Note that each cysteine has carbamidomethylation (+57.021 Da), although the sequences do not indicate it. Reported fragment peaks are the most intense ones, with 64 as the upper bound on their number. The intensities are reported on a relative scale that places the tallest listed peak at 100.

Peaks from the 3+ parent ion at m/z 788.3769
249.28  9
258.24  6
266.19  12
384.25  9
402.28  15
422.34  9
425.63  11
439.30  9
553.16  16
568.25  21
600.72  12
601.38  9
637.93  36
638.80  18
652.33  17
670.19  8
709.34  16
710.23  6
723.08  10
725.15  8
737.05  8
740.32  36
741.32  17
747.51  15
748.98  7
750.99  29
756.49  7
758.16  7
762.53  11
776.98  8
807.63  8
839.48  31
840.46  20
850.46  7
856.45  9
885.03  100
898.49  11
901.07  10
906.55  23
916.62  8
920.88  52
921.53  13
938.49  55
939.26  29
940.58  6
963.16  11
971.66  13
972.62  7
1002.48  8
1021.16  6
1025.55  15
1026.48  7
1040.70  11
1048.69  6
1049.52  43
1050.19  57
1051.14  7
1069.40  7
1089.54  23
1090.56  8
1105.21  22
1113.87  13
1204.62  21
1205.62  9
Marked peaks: 266.19 (b2), 422.34 (b4 or y4-NH3), 439.30 (y4), 553.16 (b5), 568.25 (y5), 637.93 (b12^2), 652.33 (b6), 670.19 (y12^2), 709.34 (b7), 710.23 (b7+i), 740.32 (y7), 741.32 (y7+i), 762.53 (y14^2), 839.48 (y8), 856.45 (y16^2), 898.49 (b17^2), 963.16 (b18^2), 971.66 (y18^2), 1002.48 (y9), 1021.16 (y19^2), 1025.55 (b10), 1026.48 (b10+i), 1040.70 (y20-H2O^2), 1049.52 (y20^2), 1089.54 (y10), 1090.56 (y10+i), 1113.87 (y21^2), 1204.62 (y11), 1205.62 (y11+i)
Possible sequences: {"HQGVMVGMGQK(+6)DSYVGDEAQSK(+6)": "confident, 99%"}
Mods: a heavy SILAC label on K11 and a heavy SILAC label on K22
Chemical formula: C85[13C]12H155N29O35S2
Error: +0.2 ppm
Bonds covered: 16 of 21
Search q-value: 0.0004
Neutral mass: 2362.109 Da

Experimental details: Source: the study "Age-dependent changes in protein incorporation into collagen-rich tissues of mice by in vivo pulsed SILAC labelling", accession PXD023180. Species sampled: Mus musculus. Sample details: treatment: pulsed SILAC heavy lysine diet. Proteins were cut into peptides with trypsin. Dissociation method: CID. Fragment tolerance: 0.5 m/z.